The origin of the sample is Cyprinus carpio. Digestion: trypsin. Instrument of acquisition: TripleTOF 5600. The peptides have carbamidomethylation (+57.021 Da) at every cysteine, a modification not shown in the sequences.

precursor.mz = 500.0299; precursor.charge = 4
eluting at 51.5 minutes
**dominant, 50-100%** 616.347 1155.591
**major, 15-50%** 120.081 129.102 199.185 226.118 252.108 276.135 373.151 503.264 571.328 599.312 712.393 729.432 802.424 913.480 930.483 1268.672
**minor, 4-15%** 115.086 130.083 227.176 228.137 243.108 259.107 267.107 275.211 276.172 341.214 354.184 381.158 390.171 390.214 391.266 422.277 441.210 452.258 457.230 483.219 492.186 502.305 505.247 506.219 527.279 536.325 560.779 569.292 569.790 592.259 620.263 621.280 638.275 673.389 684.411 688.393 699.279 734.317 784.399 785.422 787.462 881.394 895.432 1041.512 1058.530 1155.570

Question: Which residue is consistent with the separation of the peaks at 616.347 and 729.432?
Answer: Observed 113.085, residue mass 113.084, matched to leucine or isoleucine (L/I).

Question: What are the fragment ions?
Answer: F immonium at 120.08; y1-H2O at 129.10; PQ internal at 226.12; b2 at 227.18; NI internal at 228.14; QN internal at 243.11; HN internal at 252.11; y2 at 275.21; FQ internal at 276.14; FK internal at 276.17; NFK internal at 390.21; y3 at 422.28; y7-NH3 2+ at 457.23; PQQE internal at 483.22; b4 at 502.31; LFQN internal at 503.26; y4 at 536.33; y9-H2O 2+ at 569.29; y9-NH3 2+ at 569.79; b5-NH3 at 599.31; b5 at 616.35; y5 at 673.39; b6-NH3 at 712.39; b6 at 729.43; y6-H2O at 784.40; y6 at 802.42; y7 at 930.48; y8-NH3 at 1041.51; y8 at 1058.53; y9 at 1155.59; y10 at 1268.67

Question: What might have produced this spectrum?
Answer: ILFQNIIPQQEHNFKK, very strong

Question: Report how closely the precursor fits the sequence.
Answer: A theoretical m/z of 500.0296 puts the error at +0.5 ppm.

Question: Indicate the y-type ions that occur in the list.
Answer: y2, y3, y4, y5, y6, y7, y8, y9 and y10.